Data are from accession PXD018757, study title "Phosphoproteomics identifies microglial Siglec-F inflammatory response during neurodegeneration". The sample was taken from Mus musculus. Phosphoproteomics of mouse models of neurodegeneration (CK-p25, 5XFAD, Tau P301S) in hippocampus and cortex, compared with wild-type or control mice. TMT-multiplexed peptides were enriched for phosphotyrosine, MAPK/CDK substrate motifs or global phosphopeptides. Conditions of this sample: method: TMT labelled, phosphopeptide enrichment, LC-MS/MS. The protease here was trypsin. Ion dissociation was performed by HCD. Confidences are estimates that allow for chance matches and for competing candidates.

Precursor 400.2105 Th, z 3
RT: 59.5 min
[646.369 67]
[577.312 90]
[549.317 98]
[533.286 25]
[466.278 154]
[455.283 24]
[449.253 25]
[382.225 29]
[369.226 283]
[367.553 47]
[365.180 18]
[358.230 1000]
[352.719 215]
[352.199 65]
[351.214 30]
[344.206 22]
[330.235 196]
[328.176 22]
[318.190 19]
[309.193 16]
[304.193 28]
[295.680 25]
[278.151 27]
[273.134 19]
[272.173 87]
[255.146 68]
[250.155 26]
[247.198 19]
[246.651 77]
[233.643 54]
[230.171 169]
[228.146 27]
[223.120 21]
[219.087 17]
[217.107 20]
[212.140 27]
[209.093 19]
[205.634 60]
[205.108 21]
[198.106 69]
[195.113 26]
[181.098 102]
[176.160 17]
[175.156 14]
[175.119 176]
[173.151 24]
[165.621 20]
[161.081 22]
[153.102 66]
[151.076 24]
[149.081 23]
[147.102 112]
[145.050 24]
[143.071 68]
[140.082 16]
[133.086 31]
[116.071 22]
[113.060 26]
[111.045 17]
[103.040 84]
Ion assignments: y1 +R = 175.119, y2 +P = 272.173, y3 +P = 369.226, y4 +P = 466.278, y4^2+ = 233.643, b1 +[TMT6plex]-Q = 358.230, b2 +P = 455.283, y2-NH3 = 255.146, y3-H2O = 351.214, y3-NH3 = 352.199, y4-NH3 = 449.253, y5-H3PO4 = 549.317, y6-H3PO4 = 646.369, a1 = 330.235, p-H3PO4^3+ = 367.553, int. PP = 195.113, cleaved tag = 230.171
Suggested sequence: [TMT6plex]-QPPT[Phospho]PPPR
Assignment confidence: very high
Explained intensity: 61% | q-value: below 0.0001 | Protein: Rho guanine nucleotide exchange factor 17 (Arhgef17, Q80U35) | Protein's organism: Mus musculus | Observed mass: 1197.610 Da